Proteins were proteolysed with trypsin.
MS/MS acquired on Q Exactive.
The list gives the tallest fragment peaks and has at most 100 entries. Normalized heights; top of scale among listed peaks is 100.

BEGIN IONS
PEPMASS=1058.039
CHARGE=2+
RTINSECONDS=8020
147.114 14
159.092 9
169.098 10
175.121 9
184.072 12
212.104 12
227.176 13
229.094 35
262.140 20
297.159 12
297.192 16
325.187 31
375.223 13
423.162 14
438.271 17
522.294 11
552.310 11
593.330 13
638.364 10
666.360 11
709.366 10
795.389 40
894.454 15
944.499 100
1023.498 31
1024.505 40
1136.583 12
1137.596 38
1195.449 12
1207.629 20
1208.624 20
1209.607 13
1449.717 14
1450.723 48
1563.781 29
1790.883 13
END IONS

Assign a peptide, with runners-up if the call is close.
NNPGGLLNQAIEVSDAFLDK (confidence 99%)

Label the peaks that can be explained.
147.114: y1
212.104: int. PGG
229.094: b2
262.140: y2
325.187: int. PGGL
375.223: y3
423.162: b5-NH3
438.271: int. PGGLL
522.294: y4
552.310: int. PGGLLN
593.330: y5
638.364: a7
666.360: b7
795.389: y7
894.454: y8
1023.498: y9
1136.583: y10
1207.629: y11
1208.624: y11+i
1449.717: y13